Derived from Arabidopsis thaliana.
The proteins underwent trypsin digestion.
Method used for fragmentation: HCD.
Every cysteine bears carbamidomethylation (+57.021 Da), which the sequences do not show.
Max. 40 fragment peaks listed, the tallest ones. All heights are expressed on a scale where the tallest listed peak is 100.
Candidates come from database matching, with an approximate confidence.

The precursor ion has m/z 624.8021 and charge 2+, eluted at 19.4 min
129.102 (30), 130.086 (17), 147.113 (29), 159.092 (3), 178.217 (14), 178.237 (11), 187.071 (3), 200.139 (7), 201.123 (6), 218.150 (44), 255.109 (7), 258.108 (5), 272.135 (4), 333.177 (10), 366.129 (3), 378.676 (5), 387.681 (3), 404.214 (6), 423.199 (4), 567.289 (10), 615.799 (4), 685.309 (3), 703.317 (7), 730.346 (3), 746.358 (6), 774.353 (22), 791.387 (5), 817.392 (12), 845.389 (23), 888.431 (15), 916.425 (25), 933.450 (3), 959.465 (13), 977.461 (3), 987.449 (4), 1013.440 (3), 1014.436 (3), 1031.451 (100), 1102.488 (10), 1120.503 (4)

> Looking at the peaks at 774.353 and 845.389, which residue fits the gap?
Gap of 71.036 observed, consistent with residue mass 71.037 for alanine (A).

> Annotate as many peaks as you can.
y1 = 147.113, y2 = 218.150, y3 = 333.177, y4 = 404.214, y9 = 791.387, y10 = 977.461, y11(2+) = 567.289, b2 = 272.135, b6 = 703.317, b7 = 774.353, b7(2+) = 387.681, b8 = 845.389, b8(2+) = 423.199, b9 = 916.425, b10 = 1031.451, b11 = 1102.488, y1-H2O = 129.102, y1-NH3 = 130.086, y2-H2O = 200.139, y2-NH3 = 201.123, y10-H2O = 959.465, b2-NH3 = 255.109, b6-H2O = 685.309, b7-H2O(2+) = 378.676, b10-H2O = 1013.440, b10-NH3 = 1014.436, a7 = 746.358, a8 = 817.392, a9 = 888.431, precursor-H2O(2+) = 615.799, int. AD = 187.071, int. AAD = 258.108, W immonium = 159.092

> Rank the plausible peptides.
{"DRWGSTAAADAK": "99%"}

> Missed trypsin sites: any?
No cut occurred after R2, so the count is 1.

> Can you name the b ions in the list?
b2, b6, b7, b8, b9, b10 and b11.